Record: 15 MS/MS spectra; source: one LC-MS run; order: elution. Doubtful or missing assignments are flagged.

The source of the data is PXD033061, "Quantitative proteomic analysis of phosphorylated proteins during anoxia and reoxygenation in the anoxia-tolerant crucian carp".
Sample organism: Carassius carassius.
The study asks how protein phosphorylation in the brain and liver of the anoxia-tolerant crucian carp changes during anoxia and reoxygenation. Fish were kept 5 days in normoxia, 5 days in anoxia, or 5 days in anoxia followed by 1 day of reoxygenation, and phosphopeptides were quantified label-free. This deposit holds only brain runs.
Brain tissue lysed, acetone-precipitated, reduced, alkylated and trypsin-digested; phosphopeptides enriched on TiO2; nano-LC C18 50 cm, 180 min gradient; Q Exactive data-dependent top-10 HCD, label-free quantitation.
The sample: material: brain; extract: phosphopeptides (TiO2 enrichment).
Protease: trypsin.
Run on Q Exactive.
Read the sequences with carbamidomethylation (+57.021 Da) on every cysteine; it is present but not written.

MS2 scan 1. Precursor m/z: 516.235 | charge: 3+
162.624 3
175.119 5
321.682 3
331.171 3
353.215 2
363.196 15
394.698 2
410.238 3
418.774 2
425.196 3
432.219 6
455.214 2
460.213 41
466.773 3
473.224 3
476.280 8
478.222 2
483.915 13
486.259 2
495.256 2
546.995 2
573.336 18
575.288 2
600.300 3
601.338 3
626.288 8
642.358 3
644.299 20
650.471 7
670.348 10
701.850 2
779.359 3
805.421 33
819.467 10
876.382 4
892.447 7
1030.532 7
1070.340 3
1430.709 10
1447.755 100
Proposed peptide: RSSEPSYS[Phospho]PISTR
Match probability: 0.99
Molecular formula: C61H100N19O26P
From protein: Chondroitin sulfate proteoglycan 5b isoform X1 (cspg5b, A0A6P6RIY3)
Observed mass: 1545.683 Da
Fragment annotation:
  175.119 y1
  321.682 y6-H3PO4 2+
  331.171 b3
  363.196 y3
  432.219 a4
  460.213 b4
  476.280 y4
  495.256 y9-H3PO4 2+
  573.336 y5
  626.288 b6-H2O
  642.358 y6-H3PO4
  644.299 b6
  805.421 y7-H3PO4
  876.382 b8-H3PO4
  892.447 y8-H3PO4

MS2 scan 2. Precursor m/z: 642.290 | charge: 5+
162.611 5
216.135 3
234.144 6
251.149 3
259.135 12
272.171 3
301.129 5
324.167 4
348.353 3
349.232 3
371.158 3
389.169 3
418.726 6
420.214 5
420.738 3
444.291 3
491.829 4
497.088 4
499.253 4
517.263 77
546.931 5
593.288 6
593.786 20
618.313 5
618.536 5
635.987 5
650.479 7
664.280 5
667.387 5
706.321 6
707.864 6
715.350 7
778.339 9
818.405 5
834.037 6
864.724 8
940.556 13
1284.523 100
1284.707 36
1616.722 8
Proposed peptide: VSHITFAHEVGHNFGSPHDSGSECTPGESK
Match probability: 0.60
Observed mass: 3206.414 Da
Fragment annotation:
  216.135 y2-H2O
  234.144 y2
  259.135 y5 2+
  324.167 b3
  371.158 internal-PGES
  420.214 y4
  499.253 y5-H2O
  517.263 y5
  618.313 y6
  715.350 b13 2+
  778.339 y7

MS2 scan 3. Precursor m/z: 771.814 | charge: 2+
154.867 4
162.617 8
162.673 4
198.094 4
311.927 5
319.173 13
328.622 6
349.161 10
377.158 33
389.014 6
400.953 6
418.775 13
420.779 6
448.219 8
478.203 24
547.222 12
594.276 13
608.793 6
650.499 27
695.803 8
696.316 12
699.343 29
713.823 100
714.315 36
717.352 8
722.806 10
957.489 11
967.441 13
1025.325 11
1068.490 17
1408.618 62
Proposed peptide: [Gln->pyro-Glu]-QQHTSYS[Phospho]SLESRG
Match probability: 0.35
Runners-up: [Gln->pyro-Glu]-QQHTSYSS[Phospho]LESRG 0.35; [Gln->pyro-Glu]-QQHTS[Phospho]YSSLESRG 0.15
Same sequence; the site is what is uncertain.
From protein: Protein lin-7 homolog (lin7b, A0A6P6JSC9)
Observed mass: 1541.613 Da
Fragment annotation under the best match:
  319.173 y3
  349.161 a3
  377.158 b3
  448.219 y4
  478.203 b4
  547.222 b5-H2O
  717.352 y7-H3PO4
  967.441 y9-H3PO4
  1068.490 y10-H3PO4

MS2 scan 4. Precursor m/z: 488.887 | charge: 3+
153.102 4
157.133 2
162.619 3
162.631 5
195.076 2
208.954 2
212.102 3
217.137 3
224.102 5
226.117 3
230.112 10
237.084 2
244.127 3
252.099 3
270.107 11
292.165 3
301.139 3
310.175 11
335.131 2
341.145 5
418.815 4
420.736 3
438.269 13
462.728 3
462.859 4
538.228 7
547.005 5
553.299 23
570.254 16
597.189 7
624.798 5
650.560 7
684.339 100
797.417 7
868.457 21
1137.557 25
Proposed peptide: TQS[Phospho]AEAIMDKYK
Match probability: 0.95
Molecular formula: C59H98N15O24PS
Observed mass: 1463.639 Da
Fragment annotation:
  212.102 b2-H2O
  230.112 b2
  244.127 internal-DK
  292.165 y2-H2O
  310.175 y2
  438.269 y3
  538.228 internal-MDKY
  553.299 y4
  570.254 b6-H3PO4
  597.189 b5
  684.339 y5
  797.417 y6
  868.457 y7
  1137.557 y10-H3PO4

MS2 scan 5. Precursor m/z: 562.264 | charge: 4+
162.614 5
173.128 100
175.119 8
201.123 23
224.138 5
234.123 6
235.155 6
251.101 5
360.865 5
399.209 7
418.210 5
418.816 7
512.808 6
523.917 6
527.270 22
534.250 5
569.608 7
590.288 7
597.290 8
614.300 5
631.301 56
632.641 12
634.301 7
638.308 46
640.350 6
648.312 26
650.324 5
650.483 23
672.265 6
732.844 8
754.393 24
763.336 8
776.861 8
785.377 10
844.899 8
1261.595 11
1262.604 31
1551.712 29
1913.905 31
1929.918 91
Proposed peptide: SLQLHS[Phospho]WSSEEKNIQSHR
Match probability: 0.50
Runners-up: SLQLHSWS[Phospho]SEEKNIQSHR 0.35; SLQLHSWSS[Phospho]EEKNIQSHR 0.05
Same sequence; the site is what is uncertain.
From protein: PDZ and LIM domain protein 2 (LOC113070718, A0A6P6MV57)
Observed mass: 2245.027 Da
Fragment annotation under the best match:
  173.128 a2
  175.119 y1
  201.123 b2
  399.209 y3
  527.270 y4
  614.300 y10 2+
  640.350 y5
  754.393 y6
  785.377 y13-H3PO4 2+

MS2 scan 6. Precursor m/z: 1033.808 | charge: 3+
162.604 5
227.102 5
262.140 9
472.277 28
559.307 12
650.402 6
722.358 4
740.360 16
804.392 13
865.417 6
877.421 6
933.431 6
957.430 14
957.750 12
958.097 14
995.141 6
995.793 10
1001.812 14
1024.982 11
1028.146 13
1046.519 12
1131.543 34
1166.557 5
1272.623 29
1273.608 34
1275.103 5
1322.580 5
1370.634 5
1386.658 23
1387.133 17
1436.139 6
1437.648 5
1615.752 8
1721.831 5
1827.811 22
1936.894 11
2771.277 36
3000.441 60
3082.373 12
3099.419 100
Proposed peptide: KTPEGSAS[Phospho]PVQGQHGATNPELENMSPLDK
Match probability: 0.65
Runners-up: KTPEGS[Phospho]ASPVQGQHGATNPELENMSPLDK 0.20; KT[Phospho]PEGSASPVQGQHGATNPELENMSPLDK 0.05
Same sequence; the site is what is uncertain.
From protein: Mitochondrial import receptor subunit TOM70 (LOC113050608, A0A6P6KCE3)
Observed mass: 3098.402 Da
Fragment annotation under the best match:
  227.102 internal-PE
  262.140 y2
  472.277 y4
  559.307 y5
  722.358 b15-H3PO4 2+
  740.360 b8-H3PO4
  804.392 y7
  865.417 b18-H3PO4 2+
  933.431 y8
  957.430 y27 3+
  1024.982 y19-NH3 2+
  1028.146 parent-NH3 3+
  1046.519 y9
  1131.543 y21 2+
  1272.623 y11
  1273.608 y25-H3PO4 2+
  1322.580 y25 2+
  1370.634 b27-H3PO4 2+
  1386.658 y12
  1615.752 y15
  1827.811 b18
  3099.419 parent

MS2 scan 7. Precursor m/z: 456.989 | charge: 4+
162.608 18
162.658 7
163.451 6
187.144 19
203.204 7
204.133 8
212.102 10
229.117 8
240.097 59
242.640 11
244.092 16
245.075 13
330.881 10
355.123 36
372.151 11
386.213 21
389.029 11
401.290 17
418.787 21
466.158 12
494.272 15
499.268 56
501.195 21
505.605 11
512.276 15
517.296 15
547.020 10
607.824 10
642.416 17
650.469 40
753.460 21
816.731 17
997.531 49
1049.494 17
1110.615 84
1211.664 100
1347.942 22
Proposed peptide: EQDQLTLDEIKEHVK
Match probability: 0.90
Molecular formula: C78H129N21O29
From protein: 26S proteasome non-ATPase regulatory subunit 3 (psmd3, A0A6P6RFE8)
Observed mass: 1823.927 Da
Fragment annotation:
  229.117 internal-LD
  240.097 b2-H2O
  244.092 internal-QD
  245.075 internal-DE
  355.123 b3-H2O
  372.151 internal-QDQ
  494.272 y4-H2O
  499.268 y8 2+
  501.195 b4
  512.276 y4
  753.460 y6
  997.531 y8
  1110.615 y9
  1211.664 y10

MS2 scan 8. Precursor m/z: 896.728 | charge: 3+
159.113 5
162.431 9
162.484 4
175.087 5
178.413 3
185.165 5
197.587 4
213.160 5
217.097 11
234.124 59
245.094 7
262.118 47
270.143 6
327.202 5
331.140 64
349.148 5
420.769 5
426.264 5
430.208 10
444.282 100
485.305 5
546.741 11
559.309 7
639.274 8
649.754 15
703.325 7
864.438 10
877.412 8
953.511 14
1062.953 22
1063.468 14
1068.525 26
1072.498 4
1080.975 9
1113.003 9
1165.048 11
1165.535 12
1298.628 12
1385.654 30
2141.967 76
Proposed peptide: NFSVTS[Phospho]GQSDSLSTEDSGIHDPSLK
Match probability: 0.30
Runners-up: NFSVTSGQS[Phospho]DSLSTEDSGIHDPSLK 0.20; NFSVTSGQSDS[Phospho]LSTEDSGIHDPSLK 0.20; NFSVT[Phospho]SGQSDSLSTEDSGIHDPSLK 0.15
Same sequence; the site is what is uncertain.
From protein: Small G protein signaling modulator 1 isoform X1 (sgsm1a, A0A6P6P7R4)
Observed mass: 2687.162 Da
Fragment annotation under the best match:
  234.124 a2
  245.094 b2-NH3
  262.118 b2
  331.140 b3-H2O
  349.148 b3
  426.264 y4-H2O
  430.208 b4-H2O
  444.282 y4
  559.309 y5
  953.511 y9
  1068.525 y10
  1165.048 y23-H3PO4 2+
  1298.628 y12
  1385.654 y13

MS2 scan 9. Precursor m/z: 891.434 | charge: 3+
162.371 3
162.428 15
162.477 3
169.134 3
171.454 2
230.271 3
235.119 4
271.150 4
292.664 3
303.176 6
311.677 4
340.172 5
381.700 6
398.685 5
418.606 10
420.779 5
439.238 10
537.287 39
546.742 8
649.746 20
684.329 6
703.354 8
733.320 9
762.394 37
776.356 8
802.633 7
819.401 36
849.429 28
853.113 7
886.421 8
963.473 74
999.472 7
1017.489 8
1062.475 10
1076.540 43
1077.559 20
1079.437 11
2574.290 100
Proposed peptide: RNS[Phospho]VGSLDSTIEGSIINSPQPHQR
Match probability: 0.65
Runners-up: RNSVGSLDSTIEGS[Phospho]IINSPQPHQR 0.15; RNSVGS[Phospho]LDSTIEGSIINSPQPHQR 0.05
Same sequence; the site is what is uncertain.
From protein: LOW QUALITY PROTEIN: IQ motif and SEC7 domain-containing protein 1-like (LOC113073432, A0A6P6MZK8)
Observed mass: 2671.280 Da
Fragment annotation under the best match:
  235.119 internal-PH
  271.150 b2
  303.176 y2
  340.172 b3-H3PO4
  381.700 y6 2+
  439.238 b4-H3PO4
  537.287 y4
  733.320 b14-H2O 2+
  762.394 y6
  849.429 y7
  963.473 y8
  999.472 b10-H3PO4
  1079.437 b10-H2O

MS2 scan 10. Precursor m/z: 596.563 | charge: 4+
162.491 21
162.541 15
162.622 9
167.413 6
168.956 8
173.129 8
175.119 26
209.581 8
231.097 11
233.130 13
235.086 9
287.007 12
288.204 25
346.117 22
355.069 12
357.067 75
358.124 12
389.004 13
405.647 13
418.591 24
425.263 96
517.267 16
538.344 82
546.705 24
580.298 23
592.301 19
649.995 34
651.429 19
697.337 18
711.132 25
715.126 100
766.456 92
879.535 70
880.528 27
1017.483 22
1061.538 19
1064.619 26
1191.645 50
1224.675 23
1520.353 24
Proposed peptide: KDDTKTEELVCGQLDLLHLR
Match probability: 0.90
Molecular formula: C101H171N29O35S
Observed mass: 2382.223 Da
Fragment annotation:
  175.119 y1
  231.097 internal-TE
  288.204 y2
  346.117 internal-CGQ
  425.263 y3
  538.344 y4
  580.298 b10 2+
  592.301 parent-NH3 4+
  651.429 y5
  766.456 y6
  879.535 y7
  1061.538 y18-H2O 2+
  1064.619 y9

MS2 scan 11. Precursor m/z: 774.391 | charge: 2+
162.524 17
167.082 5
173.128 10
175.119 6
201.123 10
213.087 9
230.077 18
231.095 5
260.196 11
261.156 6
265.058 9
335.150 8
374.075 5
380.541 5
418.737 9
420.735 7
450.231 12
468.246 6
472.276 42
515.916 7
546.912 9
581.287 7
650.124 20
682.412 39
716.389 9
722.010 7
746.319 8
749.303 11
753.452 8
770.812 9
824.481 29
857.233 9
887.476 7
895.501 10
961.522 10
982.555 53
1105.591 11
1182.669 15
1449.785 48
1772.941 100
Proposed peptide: S[Phospho]PTSLSAAAPLPDLK
Match probability: 0.99
Molecular formula: C65H111N16O25P
Observed mass: 1546.767 Da
Fragment annotation:
  167.082 b2-H3PO4
  260.196 y2
  265.058 b2
  468.246 b5-H3PO4
  472.276 y4
  682.412 y6
  753.452 y7
  824.481 y8
  982.555 y10
  1182.669 y12

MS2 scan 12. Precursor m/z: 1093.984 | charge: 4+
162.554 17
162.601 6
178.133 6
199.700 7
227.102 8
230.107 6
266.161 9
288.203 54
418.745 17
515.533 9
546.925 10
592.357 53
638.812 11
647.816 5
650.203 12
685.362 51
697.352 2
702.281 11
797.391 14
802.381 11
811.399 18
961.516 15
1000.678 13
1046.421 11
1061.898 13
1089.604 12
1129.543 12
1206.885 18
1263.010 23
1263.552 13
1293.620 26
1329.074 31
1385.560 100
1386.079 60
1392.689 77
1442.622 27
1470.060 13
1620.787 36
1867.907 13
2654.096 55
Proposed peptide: HKLNVPETMNEVLDMS[Phospho]DDEGEDAMTGETDKYLGPQDLR
Match probability: 0.55
Runners-up: HKLNVPETMNEVLDMSDDEGEDAMT[Phospho]GETDKYLGPQDLR 0.20; HKLNVPETMNEVLDMSDDEGEDAMTGET[Phospho]DKYLGPQDLR 0.15
Same sequence; the site is what is uncertain.
From protein: Ankyrin-3-like isoform X11 (LOC113111932, A0A6P6QHZ5)
Observed mass: 4371.907 Da
Fragment annotation under the best match:
  227.102 internal-PE
  266.161 b2
  288.203 y2
  592.357 b5
  638.812 b11-NH3 2+
  685.362 y6
  802.381 b14-NH3 2+
  961.516 y8
  1089.604 y9
  1293.620 b11
  1385.560 y25-H3PO4 2+
  1392.689 b12
  1620.787 b14

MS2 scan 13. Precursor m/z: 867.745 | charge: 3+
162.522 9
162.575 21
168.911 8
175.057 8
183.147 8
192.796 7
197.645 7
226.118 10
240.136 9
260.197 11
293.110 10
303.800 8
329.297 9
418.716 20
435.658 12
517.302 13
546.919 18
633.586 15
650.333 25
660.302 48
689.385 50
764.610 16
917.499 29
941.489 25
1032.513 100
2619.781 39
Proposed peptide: GGSSQSRPLAS[Phospho]NFSLDDITAQLEK
Match probability: 0.45
Runners-up: GGSSQSRPLASNFS[Phospho]LDDITAQLEK 0.40
Same sequence; the site is what is uncertain.
From protein: Ras-associated and pleckstrin homology domains-containing protein 1b (raph1b, A0A6P6JIA7)
Observed mass: 2600.213 Da
Fragment annotation under the best match:
  517.302 y4
  660.302 b7
  689.385 y6
  917.499 y8
  941.489 b10
  1032.513 y9

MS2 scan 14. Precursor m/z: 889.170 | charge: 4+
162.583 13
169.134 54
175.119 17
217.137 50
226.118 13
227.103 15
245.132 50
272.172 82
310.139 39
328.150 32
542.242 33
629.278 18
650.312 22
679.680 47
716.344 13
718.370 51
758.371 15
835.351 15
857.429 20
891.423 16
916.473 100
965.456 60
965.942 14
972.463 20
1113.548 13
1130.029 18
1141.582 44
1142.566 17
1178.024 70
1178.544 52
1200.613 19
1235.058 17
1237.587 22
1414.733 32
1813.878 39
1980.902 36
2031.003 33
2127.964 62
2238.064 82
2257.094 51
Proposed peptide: IMVSPTEVDLNPET[Phospho]VFLDASSSPQPTPATHHR
Match probability: 0.50
Runners-up: IMVSPTEVDLNPETVFLDASSS[Phospho]PQPTPATHHR 0.20; IMVSPTEVDLNPETVFLDAS[Phospho]SSPQPTPATHHR 0.10; IMVSPTEVDLNPETVFLDASS[Phospho]SPQPTPATHHR 0.05
Same sequence; the site is what is uncertain.
Observed mass: 3552.651 Da
Fragment annotation under the best match:
  175.119 y1
  217.137 a2
  245.132 b2
  310.139 internal-PTE-H2O
  328.150 internal-PTE
  542.242 internal-PTEVD
  718.370 y6
  758.371 b7
  857.429 b8
  916.473 y8
  972.463 b9
  1141.582 y10
  1178.024 y21 2+
  1235.058 y22 2+
  2031.003 y19-H3PO4
  2257.094 y21-H3PO4

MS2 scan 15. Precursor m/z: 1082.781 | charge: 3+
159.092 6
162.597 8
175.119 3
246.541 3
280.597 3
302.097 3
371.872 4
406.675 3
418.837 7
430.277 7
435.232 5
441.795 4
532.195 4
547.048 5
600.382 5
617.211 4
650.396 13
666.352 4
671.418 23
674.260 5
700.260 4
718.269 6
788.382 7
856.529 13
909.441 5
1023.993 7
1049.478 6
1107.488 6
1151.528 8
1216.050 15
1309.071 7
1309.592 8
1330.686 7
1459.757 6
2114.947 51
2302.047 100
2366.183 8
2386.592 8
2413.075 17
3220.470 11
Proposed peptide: TEDGEWEWS[Phospho]DDELDEESEEGKAAVAALR
Match probability: 0.90
Molecular formula: C133H197N34O59P
From protein: Serine/threonine-protein kinase OSR1 (LOC113077648, A0A6P6N9K6)
Observed mass: 3245.321 Da
Fragment annotation:
  159.092 W immonium
  175.119 y1
  302.097 internal-EDG
  430.277 y4
  532.195 b5
  600.382 y6
  671.418 y7
  700.260 b6-H2O
  718.269 b6
  856.529 y9
  1023.993 y19 2+
  1107.488 y20 2+
  1151.528 y21-H3PO4 2+
  1216.050 y22-H3PO4 2+
  1309.071 y23-H3PO4 2+
  1330.686 y13
  1459.757 y14
  2302.047 y21-H3PO4